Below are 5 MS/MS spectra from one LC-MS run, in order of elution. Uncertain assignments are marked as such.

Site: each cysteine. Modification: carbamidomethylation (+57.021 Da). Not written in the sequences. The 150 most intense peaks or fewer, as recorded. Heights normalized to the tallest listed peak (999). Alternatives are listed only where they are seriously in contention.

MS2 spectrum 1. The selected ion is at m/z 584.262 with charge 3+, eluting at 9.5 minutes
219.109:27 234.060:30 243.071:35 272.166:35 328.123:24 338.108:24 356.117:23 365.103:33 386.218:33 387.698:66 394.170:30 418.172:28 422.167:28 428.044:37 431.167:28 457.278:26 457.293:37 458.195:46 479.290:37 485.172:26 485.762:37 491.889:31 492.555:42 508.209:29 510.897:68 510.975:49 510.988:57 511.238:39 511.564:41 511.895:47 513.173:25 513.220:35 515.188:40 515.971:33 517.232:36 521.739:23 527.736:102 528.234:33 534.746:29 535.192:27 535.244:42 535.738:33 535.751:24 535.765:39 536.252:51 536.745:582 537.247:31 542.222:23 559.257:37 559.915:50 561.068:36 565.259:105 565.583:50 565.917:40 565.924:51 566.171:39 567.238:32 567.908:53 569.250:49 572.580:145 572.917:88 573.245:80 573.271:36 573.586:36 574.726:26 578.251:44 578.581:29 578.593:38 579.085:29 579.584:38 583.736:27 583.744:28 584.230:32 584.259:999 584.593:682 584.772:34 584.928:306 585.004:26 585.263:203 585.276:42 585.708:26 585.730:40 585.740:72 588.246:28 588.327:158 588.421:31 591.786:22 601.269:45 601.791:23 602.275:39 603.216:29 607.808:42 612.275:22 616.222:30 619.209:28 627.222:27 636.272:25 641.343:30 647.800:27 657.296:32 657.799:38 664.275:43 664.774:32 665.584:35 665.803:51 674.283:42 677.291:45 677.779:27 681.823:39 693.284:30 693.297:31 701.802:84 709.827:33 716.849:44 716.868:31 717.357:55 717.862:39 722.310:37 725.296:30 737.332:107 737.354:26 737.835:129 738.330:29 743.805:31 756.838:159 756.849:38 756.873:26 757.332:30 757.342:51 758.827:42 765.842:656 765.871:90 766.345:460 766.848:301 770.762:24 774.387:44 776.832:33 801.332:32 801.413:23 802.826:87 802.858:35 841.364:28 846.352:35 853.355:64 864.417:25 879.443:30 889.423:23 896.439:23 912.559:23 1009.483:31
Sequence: unknown

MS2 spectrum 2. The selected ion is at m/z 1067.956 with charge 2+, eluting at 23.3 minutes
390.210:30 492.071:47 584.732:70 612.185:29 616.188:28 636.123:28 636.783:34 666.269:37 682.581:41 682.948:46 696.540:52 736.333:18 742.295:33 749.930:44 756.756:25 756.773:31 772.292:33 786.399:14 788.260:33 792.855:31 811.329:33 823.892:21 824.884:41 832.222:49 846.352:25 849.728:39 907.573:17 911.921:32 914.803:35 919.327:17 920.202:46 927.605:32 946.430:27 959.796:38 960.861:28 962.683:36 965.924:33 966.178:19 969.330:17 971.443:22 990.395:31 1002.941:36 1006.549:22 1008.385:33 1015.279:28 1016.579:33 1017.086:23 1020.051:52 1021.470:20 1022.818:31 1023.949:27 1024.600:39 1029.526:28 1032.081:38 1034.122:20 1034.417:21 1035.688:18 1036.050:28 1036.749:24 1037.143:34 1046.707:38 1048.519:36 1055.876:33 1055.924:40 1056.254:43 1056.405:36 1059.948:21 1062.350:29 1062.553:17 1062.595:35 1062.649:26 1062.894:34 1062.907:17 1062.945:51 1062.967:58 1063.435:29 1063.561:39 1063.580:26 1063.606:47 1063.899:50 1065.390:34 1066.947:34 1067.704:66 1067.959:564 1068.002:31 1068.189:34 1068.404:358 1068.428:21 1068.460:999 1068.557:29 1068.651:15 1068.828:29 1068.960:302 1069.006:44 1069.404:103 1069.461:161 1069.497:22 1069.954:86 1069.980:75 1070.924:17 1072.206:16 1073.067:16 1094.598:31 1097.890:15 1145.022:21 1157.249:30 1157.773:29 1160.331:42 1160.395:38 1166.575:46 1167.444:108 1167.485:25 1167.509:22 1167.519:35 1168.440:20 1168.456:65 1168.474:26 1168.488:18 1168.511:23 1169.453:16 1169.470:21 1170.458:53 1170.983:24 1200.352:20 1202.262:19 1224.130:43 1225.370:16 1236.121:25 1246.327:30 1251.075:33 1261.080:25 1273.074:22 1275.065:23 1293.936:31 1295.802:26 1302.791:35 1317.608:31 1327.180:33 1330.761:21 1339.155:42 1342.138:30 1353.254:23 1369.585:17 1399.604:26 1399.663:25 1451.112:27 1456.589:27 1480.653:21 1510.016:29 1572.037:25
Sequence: unassigned

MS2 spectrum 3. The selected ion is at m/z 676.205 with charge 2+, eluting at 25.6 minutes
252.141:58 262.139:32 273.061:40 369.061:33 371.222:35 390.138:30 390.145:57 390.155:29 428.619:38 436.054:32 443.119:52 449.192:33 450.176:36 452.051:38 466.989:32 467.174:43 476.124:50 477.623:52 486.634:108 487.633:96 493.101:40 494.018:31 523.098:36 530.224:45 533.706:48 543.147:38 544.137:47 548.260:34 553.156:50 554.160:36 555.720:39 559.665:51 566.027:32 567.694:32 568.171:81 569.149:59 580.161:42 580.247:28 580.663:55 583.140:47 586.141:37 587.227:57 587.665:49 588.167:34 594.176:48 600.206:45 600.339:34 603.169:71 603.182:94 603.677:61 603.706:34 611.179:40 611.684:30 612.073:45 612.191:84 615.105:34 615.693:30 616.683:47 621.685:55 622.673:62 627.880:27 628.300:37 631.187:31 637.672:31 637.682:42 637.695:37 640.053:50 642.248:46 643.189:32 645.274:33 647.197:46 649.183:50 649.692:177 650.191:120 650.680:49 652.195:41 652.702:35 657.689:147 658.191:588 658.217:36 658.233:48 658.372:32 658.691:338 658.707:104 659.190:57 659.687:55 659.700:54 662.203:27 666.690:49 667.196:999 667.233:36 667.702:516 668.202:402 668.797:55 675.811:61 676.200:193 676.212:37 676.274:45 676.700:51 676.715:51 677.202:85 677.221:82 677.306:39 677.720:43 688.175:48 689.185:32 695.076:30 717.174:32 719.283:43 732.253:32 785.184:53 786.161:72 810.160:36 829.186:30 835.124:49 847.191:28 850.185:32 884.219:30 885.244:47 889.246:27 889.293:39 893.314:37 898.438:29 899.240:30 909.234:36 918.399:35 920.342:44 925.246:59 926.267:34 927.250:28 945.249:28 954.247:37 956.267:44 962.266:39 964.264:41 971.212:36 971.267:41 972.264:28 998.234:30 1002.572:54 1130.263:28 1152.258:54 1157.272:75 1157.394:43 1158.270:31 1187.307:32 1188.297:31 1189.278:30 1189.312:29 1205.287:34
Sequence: unassigned

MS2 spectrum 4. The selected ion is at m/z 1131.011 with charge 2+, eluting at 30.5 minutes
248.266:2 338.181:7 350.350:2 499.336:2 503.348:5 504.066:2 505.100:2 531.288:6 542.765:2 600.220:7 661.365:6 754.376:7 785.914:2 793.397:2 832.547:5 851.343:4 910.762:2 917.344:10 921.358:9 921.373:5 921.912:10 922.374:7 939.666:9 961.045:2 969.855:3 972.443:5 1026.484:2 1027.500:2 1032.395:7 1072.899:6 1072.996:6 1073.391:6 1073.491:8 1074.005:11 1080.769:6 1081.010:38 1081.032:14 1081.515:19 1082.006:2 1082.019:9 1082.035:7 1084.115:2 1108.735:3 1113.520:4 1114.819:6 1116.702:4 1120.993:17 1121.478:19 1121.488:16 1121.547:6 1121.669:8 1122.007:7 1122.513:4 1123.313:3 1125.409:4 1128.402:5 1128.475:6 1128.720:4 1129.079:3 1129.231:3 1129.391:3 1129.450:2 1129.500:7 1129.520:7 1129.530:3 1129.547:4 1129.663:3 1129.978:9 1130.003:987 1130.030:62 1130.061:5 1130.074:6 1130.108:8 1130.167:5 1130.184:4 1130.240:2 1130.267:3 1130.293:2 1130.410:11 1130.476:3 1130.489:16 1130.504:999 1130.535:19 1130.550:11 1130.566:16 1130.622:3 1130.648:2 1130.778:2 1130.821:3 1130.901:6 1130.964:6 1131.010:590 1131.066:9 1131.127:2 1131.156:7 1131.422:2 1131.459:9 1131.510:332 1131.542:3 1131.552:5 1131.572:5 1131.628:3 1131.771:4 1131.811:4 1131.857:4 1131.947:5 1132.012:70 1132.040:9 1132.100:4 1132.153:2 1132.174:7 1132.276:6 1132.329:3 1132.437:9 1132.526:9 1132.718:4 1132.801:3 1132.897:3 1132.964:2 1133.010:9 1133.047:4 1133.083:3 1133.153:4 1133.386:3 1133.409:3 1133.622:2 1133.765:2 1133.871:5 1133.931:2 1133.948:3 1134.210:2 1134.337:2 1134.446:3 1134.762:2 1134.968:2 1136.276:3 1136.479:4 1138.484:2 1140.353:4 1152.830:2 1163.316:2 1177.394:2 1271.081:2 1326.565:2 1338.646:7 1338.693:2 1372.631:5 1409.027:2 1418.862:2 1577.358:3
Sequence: unassigned

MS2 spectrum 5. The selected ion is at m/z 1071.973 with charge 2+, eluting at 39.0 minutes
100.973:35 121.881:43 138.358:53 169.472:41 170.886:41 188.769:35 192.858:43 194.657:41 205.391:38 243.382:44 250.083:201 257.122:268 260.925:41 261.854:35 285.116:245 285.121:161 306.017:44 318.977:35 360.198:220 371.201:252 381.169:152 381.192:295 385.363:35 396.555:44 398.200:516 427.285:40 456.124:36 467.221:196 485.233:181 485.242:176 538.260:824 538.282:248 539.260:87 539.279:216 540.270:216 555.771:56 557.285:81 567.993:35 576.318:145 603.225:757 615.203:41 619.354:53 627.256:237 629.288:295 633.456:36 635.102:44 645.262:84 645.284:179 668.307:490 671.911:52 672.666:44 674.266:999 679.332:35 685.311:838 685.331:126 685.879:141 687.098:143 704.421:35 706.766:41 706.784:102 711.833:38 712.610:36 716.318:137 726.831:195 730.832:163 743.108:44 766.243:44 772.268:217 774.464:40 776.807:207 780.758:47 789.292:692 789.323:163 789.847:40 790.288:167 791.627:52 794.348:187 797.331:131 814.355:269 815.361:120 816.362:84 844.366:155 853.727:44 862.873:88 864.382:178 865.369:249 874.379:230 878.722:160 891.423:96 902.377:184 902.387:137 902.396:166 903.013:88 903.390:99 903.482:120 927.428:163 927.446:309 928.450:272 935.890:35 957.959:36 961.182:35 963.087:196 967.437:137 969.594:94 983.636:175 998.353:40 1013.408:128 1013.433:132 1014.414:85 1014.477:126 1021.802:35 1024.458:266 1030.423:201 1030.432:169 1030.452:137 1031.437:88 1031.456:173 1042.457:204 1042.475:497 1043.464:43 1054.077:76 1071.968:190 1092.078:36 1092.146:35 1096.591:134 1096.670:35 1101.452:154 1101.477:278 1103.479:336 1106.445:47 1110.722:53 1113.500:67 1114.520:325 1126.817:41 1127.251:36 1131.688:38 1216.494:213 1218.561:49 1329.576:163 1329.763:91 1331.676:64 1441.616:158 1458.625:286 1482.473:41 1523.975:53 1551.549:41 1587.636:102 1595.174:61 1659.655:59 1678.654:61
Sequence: none found

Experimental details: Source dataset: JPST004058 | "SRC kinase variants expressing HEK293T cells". Sample: Homo sapiens. Experimental condition: strain: HEK293T; material: cell lysate; extract: TiO2 phosphopeptide enrichment. Digestion enzyme: trypsin.